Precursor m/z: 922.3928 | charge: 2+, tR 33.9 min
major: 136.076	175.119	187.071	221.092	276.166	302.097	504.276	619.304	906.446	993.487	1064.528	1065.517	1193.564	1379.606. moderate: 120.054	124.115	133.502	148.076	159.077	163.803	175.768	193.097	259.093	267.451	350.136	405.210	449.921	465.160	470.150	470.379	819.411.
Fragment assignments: y_1 at 175.119, y_2 at 276.166, y_3 at 405.210, y_4 at 504.276, y_5 at 619.304, y_7 at 819.411, y_8 at 906.446, y_9 at 993.487, y_10 at 1064.528, y_11 at 1193.564, y_13 at 1379.606, b_2 at 221.092, b_3 at 350.136, b_4 at 465.160, a_2 at 193.097, internal-AS at 159.077, internal-GE at 187.071, internal-EE at 259.093, internal-GED at 302.097, immonium Y at 136.076
Call: YGEDGEEASSTVDVETR
Conf.: confident
Mods: none
Theoretical neutral mass: 1842.7755 Da
Precursor mass error: -2.4 ppm
Backbone bonds with an ion: 13 of 16
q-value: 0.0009
Protein match: Sphingolipid long chain base-responsive protein PIL1 (ALT_0710, A0AAN4T750)
Observed mass: 1842.771 Da
Specificity: one end was not made by the enzyme

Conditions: Sample conditions: material: conidial surface peptides (trypsin shaving); medium: potato dextrose agar. Digestion protease: trypsin. Analysis was carried out on Q Exactive HF.